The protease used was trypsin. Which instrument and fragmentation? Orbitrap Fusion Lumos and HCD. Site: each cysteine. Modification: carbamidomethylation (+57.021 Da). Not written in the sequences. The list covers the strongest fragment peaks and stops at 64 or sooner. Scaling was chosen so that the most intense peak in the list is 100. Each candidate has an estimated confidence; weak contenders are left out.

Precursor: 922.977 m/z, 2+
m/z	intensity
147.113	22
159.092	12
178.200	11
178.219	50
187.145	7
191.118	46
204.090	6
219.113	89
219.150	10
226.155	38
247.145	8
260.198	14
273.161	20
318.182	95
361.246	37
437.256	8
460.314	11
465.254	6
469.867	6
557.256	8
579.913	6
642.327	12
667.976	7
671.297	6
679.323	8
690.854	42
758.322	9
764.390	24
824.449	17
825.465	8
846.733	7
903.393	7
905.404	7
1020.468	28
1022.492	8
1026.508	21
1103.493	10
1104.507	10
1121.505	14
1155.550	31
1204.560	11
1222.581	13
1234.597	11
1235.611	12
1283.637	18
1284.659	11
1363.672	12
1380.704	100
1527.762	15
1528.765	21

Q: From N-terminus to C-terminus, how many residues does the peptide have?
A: The peptide has 16 residues.

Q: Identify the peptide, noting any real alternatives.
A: AFVFPKESDNSYVTLK
Est. probability: 0.99

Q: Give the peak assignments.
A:
* 147.113 = y(1)
* 191.118 = a(2)
* 219.113 = b(2)
* 219.150 = internal-FV-CO
* 226.155 = internal-PK
* 247.145 = internal-FV
* 260.198 = y(2)
* 318.182 = b(3)
* 361.246 = y(3)
* 437.256 = a(4)
* 460.314 = y(4)
* 465.254 = b(4)
* 557.256 = internal-PKESD
* 642.327 = y(11)++
* 671.297 = internal-PKESDN
* 690.854 = y(12)++
* 764.390 = y(13)++
* 824.449 = y(7)
* 1026.508 = y(9)
* 1155.550 = y(10)
* 1204.560 = b(11)-H2O
* 1222.581 = b(11)
* 1283.637 = y(11)
* 1363.672 = y(12)-NH3
* 1380.704 = y(12)
* 1527.762 = y(13)
* 1528.765 = y(13) isotope

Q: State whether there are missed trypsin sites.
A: Cleavage did not occur after K6; the total is 1.

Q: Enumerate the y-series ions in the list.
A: y1, y2, y3, y4, y7, y9, y10, y11, y12 and y13.

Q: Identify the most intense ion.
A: m/z 1380.704 is labelled y(12), which refers to the last 12 residues (PKESDNSYVTLK), charge 1+.

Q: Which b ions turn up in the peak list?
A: b2, b3, b4 and b11.